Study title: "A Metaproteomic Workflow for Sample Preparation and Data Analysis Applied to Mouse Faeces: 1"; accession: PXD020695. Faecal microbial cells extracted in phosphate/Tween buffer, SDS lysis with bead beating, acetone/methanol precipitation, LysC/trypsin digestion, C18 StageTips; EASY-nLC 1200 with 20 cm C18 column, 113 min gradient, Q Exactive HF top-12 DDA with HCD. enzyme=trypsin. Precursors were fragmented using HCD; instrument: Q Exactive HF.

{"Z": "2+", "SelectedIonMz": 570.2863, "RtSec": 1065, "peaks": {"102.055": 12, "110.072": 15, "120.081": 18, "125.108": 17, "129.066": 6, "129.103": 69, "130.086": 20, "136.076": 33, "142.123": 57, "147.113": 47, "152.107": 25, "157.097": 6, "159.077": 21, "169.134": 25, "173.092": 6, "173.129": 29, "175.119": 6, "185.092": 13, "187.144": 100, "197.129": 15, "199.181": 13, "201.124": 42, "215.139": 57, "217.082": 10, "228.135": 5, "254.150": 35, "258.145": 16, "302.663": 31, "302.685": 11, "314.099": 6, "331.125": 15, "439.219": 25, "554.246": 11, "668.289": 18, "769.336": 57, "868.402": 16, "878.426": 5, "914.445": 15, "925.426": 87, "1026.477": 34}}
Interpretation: LTGVTNDYEK
Confidence: confident, 99%
Mods: none | Intensity explained: 73% | Backbone bonds with an ion: 8 of 9 | Observed mass: 1138.558 Da | Stretches of unproven order: Y8-E9
Fragment ions: 102.06 -> immonium E; 129.10 -> y1-H2O+; 130.09 -> y1-NH3+; 136.08 -> immonium Y; 147.11 -> y1+; 157.10 -> int. GV; 159.08 -> int. TG; 173.13 -> int. VT-CO; 187.14 -> a2+; 197.13 -> b2-H2O+; 201.12 -> int. VT; 215.14 -> b2+; 254.15 -> b3-H2O+; 258.15 -> y2-H2O+; 331.13 -> int. TND; 439.22 -> y3+; 554.25 -> y4+; 668.29 -> y5+; 769.34 -> y6+; 868.40 -> y7+; 925.43 -> y8+; 1026.48 -> y9+